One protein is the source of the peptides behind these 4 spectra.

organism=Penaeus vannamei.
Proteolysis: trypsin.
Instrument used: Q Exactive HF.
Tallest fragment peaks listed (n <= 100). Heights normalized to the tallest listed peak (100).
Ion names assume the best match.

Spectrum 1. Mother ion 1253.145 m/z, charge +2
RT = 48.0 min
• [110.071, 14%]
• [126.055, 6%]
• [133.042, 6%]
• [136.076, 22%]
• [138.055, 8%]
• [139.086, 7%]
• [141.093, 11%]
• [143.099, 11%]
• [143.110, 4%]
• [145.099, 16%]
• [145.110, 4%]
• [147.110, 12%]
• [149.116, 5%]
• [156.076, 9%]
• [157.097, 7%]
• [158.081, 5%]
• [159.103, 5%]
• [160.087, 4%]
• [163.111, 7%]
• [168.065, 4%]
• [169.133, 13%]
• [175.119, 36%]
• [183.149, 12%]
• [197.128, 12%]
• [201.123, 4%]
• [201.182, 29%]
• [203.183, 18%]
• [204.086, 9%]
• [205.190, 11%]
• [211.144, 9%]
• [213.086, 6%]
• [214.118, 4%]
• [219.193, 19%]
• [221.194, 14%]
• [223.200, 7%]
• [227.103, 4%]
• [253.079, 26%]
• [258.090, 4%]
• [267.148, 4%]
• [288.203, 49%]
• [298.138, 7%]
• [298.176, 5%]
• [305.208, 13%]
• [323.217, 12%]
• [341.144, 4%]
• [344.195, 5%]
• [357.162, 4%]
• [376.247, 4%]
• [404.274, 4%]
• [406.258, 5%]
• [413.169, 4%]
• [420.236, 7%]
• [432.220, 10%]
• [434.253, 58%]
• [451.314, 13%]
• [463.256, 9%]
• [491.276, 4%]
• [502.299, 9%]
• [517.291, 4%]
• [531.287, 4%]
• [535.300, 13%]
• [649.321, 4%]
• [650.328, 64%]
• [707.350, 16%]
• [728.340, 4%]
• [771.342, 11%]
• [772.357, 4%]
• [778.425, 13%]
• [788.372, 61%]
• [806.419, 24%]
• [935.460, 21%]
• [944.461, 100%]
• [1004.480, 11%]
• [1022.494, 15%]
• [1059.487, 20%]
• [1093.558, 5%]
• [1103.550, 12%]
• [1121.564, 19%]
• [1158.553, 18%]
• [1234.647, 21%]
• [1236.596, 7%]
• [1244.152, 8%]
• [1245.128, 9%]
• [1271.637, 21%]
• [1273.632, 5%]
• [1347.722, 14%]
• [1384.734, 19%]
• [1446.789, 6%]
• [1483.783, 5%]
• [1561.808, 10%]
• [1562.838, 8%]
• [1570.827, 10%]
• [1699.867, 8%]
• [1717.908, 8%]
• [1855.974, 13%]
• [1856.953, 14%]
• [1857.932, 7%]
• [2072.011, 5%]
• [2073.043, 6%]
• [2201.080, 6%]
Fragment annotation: 133.042 -> C(cam) immonium, 157.097 -> int GV, 169.133 -> int VP-CO, 175.119 -> y1, 197.128 -> int VP, 258.090 -> int PC[Carbamidomethyl], 406.258 -> a1, 432.220 -> y4, 434.253 -> b1, 517.291 -> b2-H2O, 531.287 -> y5, 535.300 -> b2, 650.328 -> b3, 707.350 -> b4, 771.342 -> y7-NH3, 778.425 -> a5, 788.372 -> y7, 806.419 -> b5, 935.460 -> b6, 944.461 -> y9, 1004.480 -> b7-H2O, 1022.494 -> b7, 1059.487 -> y10, 1103.550 -> b8-H2O, 1121.564 -> b8, 1158.553 -> y11, 1234.647 -> b9, 1244.152 -> precursor-H2O²⁺, 1271.637 -> y12, 1347.722 -> b10, 1384.734 -> y13, 1446.789 -> b11, 1483.783 -> y14, 1561.808 -> b12, 1570.827 -> y15, 1699.867 -> y16, 1717.908 -> b14, 1855.974 -> y18, 2072.011 -> y20
Sequences that fit: {"[iTRAQ8plex]-ETDGVESVIIVDGVPC[Carbamidomethyl]VGAER": 0.99}

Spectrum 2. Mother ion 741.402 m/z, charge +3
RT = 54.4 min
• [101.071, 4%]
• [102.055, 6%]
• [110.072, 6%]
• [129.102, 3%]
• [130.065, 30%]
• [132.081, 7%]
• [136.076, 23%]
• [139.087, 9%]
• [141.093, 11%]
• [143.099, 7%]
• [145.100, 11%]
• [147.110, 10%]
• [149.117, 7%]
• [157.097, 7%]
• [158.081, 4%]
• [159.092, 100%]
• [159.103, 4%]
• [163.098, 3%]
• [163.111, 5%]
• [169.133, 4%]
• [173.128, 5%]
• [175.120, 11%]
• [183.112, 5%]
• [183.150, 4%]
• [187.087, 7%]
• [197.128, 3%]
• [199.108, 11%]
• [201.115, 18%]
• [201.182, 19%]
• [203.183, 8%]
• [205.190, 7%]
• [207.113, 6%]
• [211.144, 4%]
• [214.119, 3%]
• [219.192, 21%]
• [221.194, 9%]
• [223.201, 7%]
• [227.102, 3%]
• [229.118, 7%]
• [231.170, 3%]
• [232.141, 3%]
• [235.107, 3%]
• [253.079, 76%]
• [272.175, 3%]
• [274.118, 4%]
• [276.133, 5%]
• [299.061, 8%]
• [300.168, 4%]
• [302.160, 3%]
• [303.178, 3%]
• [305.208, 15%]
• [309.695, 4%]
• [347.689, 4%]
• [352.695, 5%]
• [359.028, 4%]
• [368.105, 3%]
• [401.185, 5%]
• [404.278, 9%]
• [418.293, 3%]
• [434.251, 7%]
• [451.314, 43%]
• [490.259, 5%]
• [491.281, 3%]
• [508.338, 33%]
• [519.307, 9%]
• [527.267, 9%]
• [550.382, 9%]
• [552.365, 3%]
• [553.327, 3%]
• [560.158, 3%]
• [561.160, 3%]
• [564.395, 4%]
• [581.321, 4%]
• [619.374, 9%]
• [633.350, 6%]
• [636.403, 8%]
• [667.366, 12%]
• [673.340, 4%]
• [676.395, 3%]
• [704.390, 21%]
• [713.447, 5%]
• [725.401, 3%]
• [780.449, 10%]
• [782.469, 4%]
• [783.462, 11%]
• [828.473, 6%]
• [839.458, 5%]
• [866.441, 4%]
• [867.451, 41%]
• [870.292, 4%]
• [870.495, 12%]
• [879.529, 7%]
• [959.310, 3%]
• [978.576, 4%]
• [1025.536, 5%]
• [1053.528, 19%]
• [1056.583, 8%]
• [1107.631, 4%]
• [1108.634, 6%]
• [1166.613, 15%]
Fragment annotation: 101.071 -> Q immonium, 136.076 -> Y immonium, 159.092 -> W immonium, 404.278 -> b1, 451.314 -> y1, 508.338 -> y2, 519.307 -> b2, 619.374 -> y3-NH3, 633.350 -> b3, 636.403 -> y3, 676.395 -> a4, 704.390 -> b4, 783.462 -> y4, 839.458 -> a5, 867.451 -> b5, 870.495 -> y5, 1025.536 -> a6, 1053.528 -> b6, 1056.583 -> y6, 1166.613 -> b7
Sequences that fit: {"[iTRAQ8plex]-VDNAYWLWSFQGK[iTRAQ8plex]": 0.99}

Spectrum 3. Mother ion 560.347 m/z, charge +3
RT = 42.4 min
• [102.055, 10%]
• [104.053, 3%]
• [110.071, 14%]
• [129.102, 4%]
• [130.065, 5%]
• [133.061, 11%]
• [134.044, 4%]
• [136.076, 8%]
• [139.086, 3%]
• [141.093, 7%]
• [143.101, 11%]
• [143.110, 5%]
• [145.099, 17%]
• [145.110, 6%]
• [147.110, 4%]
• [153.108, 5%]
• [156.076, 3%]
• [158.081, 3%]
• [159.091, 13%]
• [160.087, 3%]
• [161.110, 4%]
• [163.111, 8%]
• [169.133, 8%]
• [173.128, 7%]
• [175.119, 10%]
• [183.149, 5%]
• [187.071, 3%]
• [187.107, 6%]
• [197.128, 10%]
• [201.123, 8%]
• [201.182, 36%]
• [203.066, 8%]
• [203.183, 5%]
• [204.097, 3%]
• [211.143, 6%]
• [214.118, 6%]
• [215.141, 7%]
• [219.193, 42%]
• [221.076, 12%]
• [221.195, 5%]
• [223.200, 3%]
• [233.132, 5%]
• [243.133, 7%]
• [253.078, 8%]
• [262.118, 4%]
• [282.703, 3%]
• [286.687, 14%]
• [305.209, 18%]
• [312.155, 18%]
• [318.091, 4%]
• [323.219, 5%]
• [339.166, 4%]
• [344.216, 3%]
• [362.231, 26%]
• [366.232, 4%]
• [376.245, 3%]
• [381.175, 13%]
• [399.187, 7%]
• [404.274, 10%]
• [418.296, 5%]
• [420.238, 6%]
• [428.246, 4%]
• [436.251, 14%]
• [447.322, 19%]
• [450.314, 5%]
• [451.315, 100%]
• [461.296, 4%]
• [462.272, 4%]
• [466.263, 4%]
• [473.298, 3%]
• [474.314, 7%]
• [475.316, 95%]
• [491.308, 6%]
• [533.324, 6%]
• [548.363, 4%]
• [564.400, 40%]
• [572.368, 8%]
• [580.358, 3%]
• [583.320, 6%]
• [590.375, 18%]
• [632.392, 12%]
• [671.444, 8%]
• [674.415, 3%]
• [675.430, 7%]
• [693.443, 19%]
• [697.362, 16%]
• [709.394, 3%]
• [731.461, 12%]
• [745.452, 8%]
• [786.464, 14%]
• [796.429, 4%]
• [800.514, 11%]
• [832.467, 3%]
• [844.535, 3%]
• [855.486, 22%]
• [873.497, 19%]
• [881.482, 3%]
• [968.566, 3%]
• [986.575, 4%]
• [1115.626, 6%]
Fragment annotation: 102.055 -> E immonium, 282.703 -> y2²⁺, 305.209 -> intact tag, 312.155 -> int PVD, 362.231 -> b1, 399.187 -> int PVDS, 447.322 -> a2, 451.315 -> y1, 475.316 -> b2, 564.400 -> y2, 572.368 -> b3, 671.444 -> b4, 675.430 -> y3-H2O, 693.443 -> y3, 786.464 -> b5, 855.486 -> b6-H2O, 873.497 -> b6, 968.566 -> b7-H2O, 986.575 -> b7, 1115.626 -> b8
Sequences that fit: {"[iTRAQ8plex]-GIPVDSLEIK[iTRAQ8plex]": 0.99}

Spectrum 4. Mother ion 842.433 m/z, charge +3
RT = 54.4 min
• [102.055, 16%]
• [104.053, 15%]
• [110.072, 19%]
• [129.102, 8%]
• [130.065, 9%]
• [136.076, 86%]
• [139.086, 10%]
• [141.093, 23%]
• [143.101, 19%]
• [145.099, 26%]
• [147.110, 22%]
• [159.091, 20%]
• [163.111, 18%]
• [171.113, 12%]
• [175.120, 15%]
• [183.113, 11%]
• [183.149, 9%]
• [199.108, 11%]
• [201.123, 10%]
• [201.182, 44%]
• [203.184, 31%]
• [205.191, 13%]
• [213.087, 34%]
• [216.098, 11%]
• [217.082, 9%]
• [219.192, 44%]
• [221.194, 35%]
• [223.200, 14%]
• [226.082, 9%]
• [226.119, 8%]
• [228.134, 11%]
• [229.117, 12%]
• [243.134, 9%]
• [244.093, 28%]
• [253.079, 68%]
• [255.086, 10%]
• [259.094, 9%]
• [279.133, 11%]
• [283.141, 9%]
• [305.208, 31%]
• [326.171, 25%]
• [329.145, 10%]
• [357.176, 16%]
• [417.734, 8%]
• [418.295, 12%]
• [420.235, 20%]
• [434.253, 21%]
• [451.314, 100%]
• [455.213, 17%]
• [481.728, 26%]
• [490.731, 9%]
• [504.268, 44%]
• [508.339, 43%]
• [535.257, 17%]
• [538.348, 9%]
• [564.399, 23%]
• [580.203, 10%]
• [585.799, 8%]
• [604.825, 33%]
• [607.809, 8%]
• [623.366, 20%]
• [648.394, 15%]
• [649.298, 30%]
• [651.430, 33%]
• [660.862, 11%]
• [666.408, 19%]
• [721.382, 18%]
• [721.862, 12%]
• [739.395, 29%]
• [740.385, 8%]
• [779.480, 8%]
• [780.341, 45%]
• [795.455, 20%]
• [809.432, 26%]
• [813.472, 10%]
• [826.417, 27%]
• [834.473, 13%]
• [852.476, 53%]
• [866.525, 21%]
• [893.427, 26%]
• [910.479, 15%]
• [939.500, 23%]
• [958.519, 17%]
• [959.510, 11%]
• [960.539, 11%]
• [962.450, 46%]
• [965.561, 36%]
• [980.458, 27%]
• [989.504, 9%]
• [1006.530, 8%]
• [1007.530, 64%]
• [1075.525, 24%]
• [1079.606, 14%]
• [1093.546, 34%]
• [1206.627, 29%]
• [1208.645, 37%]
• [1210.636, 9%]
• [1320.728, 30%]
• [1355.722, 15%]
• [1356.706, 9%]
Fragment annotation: 102.055 -> E immonium, 136.076 -> Y immonium, 357.176 -> int INE, 434.253 -> b1, 451.314 -> y1, 504.268 -> y7²⁺, 508.339 -> y2, 585.799 -> y8²⁺, 623.366 -> y3, 721.382 -> b4-H2O, 739.395 -> b4, 809.432 -> y5, 834.473 -> b5-H2O, 852.476 -> b5, 910.479 -> y6, 965.561 -> b6, 1007.530 -> y7, 1079.606 -> b7, 1208.645 -> b8, 1355.722 -> b9
Sequences that fit: {"[iTRAQ8plex]-EFGTIINEFYPTGEDGK[iTRAQ8plex]": 0.99}

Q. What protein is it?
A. Eukaryotic translation initiation factor 3 subunit B (C7M84_009549, A0A3R7MBC4).

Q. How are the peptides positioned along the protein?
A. ETDGVESVIIVDGVPCVGAER (50-70), EFGTIINEFYPTGEDGK (84-100), GIPVDSLEIK (434-443), VDNAYWLWSFQGK (558-570).

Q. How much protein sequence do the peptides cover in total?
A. A total of 61 of 693 residues (9%).